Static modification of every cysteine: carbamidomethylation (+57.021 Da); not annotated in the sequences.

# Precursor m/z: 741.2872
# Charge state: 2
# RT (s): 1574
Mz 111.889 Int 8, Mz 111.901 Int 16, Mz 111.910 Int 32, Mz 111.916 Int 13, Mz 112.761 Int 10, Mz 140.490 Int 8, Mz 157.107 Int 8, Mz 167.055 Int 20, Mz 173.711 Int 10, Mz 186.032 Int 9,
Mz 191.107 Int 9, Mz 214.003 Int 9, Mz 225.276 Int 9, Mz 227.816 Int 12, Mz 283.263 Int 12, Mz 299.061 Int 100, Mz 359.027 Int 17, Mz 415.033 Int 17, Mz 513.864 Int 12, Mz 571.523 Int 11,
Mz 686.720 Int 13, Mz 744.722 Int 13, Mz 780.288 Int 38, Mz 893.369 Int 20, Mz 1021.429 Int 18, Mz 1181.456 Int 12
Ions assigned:
* 157.11 = y1-H2O
* 780.29 = y6
* 893.37 = y7
* 1021.43 = y8
* 1181.46 = y9
Call: GDQCQLCDSENR, probability 90%
Molecular formula: C54H88N20O25S2
Monoisotopic mass: 1480.5671 Da
Mass error: -4.9 ppm
Share of listed intensity explained: 21%
Backbone bonds with an ion: 4 of 11
Protein match: Attractin-like protein 1 (Atrnl1, Q6A051)
Location: 1084-1095
Protein's organism: Mus musculus
Residues the ladder does not order: G1-Q3, C7-R12

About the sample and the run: Species sampled: Mus musculus. Conditions of this sample: medium: heavy lysine (13C6-lysine) diet. The peptides come from proteins digested with trypsin. MS instrument: Q Exactive | fragmentation: HCD.